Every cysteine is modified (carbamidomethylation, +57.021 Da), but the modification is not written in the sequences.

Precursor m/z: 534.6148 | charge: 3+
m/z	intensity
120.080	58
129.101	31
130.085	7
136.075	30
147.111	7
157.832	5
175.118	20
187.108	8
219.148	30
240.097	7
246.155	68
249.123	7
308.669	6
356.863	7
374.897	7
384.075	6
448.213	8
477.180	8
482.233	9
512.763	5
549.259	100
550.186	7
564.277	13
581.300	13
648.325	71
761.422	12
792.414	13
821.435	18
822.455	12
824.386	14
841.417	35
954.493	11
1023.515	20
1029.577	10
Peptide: VGPNNVPYIVTSDAR
Estimated confidence: firm
Mods: none
Precursor mass error: +1.0 ppm
Order not fixed by the main ion series: V1-N5, P7-Y8, S12-D13
Peak assignments:
175.118,y1
246.155,y2
448.213,y4
549.259,y5
648.325,y6
482.233,b5
581.300,b6
841.417,b8
954.493,b9
564.277,b6-NH3
824.386,b8-NH3
129.101,a2
136.075,immonium Y

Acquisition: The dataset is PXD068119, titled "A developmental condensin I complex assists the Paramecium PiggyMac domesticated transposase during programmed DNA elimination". The sample derives from Paramecium tetraurelia. The digestion used trypsin. Instrument of acquisition: timsTOF Pro 2.